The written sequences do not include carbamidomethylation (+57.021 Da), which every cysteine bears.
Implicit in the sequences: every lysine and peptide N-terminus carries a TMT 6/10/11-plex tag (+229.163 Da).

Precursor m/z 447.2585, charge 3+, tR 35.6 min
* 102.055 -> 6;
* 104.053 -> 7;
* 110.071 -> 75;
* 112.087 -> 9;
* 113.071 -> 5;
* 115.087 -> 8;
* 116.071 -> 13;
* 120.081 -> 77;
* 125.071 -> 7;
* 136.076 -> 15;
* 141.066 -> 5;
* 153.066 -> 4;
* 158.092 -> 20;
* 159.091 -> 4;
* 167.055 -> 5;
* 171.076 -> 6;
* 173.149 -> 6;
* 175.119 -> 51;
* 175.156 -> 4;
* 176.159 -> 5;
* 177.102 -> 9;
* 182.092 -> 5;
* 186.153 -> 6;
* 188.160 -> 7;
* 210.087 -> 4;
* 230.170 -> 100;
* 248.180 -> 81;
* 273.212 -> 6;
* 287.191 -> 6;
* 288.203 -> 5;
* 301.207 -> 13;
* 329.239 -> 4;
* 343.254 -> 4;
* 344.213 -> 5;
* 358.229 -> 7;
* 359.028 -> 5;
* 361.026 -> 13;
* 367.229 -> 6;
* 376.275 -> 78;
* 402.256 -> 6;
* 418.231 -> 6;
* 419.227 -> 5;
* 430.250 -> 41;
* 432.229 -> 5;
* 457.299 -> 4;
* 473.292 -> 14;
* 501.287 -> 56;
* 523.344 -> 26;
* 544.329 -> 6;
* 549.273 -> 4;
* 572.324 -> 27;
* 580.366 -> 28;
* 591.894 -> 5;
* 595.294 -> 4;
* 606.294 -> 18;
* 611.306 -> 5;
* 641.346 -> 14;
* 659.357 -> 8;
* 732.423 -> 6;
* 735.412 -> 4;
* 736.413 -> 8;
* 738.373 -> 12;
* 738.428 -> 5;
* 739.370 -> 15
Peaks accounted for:
y1: 376.275
y2: 523.344
y3: 580.366
b1: 301.207
b2: 430.250
b3: 501.287
b4: 572.324
b5: 659.357
b5-H2O: 641.346
a1: 273.212
a2: 402.256
a3: 473.292
a4: 544.329
imm. E: 102.055
imm. F: 120.081
whole tag: 230.170
Peptide matches:
- AEAASTGFK	confident
Molecular formula: C54[13C]8H100N12[15N]2O18
Theoretical neutral mass: 1338.7549 Da
Explained intensity: 49%
Backbone bonds with an ion: 8 of 8
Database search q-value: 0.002
Source protein: Desmoplakin a (DSP, I3JTG4)
Residues: 1937-1945
Species: Oreochromis niloticus
Neutral mass: 1338.754 Da

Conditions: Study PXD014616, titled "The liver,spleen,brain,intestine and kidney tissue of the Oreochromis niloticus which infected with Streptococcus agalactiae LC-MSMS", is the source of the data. Species of origin: Oreochromis niloticus niloticus. The protease used was trypsin. Acquisition: HCD on Q Exactive.